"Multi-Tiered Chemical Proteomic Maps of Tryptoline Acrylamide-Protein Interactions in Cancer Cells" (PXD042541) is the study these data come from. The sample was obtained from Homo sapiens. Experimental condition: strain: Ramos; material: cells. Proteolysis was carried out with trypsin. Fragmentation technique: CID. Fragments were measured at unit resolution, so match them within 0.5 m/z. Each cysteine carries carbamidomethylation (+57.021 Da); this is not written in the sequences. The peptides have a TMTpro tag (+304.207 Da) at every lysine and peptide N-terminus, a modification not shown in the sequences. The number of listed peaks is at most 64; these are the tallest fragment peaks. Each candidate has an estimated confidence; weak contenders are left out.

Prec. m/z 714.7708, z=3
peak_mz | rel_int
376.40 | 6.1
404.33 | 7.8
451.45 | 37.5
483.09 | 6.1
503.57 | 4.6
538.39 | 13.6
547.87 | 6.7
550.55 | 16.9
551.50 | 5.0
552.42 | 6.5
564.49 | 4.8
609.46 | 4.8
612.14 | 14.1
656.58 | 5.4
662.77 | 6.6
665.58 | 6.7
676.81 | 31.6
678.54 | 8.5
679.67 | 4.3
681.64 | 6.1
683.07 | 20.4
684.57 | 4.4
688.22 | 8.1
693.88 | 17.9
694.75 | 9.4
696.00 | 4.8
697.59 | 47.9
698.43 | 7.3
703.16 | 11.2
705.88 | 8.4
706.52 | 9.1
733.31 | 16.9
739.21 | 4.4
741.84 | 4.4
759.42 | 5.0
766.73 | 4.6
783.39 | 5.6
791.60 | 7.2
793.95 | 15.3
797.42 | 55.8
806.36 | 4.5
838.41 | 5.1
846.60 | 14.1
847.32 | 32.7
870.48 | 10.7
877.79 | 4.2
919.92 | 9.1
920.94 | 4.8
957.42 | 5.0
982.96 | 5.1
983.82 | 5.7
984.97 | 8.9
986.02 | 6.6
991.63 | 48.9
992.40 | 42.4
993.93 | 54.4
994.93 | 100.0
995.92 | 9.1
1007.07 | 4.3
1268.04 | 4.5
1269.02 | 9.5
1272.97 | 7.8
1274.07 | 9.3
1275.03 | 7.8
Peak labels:
ion	m/z
y1	451.45
y2	550.55
y3	678.54
y4	791.60
y9(2+)	870.48
b1	404.33
b5(2+)	612.14
b6(2+)	676.81
b7(2+)	733.31
b8(2+)	797.42
b9(2+)	846.60
a1	376.40
y2 M+1	551.50
y3 M+1	679.67
Leading candidate: VQKEEELQVK
Confidence in the match: secure
Alternative assignments: none in contention
Modified residues: only the fixed ones; Chemical formula: C77[13C]21H167N17[15N]6O28; Calculated monoisotopic mass: 2141.2878 Da; Error: +1.3 ppm; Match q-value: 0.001; Protein match: Butyrophilin subfamily 2 member A1 (BTN2A1, Q7KYR7)